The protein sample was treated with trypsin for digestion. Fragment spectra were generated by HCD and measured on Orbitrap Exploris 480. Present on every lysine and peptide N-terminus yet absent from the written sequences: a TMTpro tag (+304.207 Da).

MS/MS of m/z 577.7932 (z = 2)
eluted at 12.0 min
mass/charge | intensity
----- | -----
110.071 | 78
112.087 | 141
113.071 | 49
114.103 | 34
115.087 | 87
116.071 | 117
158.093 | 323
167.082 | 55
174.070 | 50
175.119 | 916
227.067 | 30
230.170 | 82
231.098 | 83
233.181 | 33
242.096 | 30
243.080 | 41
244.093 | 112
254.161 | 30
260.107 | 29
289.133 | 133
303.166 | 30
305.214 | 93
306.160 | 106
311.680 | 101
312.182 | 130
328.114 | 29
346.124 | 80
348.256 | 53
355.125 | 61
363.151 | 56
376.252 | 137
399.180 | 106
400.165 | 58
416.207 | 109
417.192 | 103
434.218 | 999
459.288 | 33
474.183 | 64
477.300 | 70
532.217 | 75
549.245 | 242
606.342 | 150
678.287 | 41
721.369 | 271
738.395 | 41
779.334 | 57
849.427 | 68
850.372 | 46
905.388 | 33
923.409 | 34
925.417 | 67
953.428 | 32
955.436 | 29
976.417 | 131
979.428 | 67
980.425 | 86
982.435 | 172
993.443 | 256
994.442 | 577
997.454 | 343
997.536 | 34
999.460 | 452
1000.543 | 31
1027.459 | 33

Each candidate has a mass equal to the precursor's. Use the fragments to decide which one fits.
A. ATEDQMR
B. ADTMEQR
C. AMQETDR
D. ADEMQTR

Answer: A

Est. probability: 99%
Peak assignments:
  112.087 R-NH3 immonium
  158.093 y1-NH3
  175.119 y1
  231.098 int. TE
  244.093 int. DQ
  260.107 int. QM
  289.133 y2-NH3
  305.214 intact tag
  306.160 y2
  328.114 int. TED-H2O
  346.124 int. TED
  348.256 a1
  376.252 b1
  416.207 y3-H2O
  417.192 y3-NH3
  434.218 y3
  459.288 b2-H2O
  474.183 int. TEDQ
  477.300 b2
  532.217 y4-NH3
  549.245 y4
  606.342 b3
  678.287 y5
  721.369 b4
  779.334 y6
  849.427 b5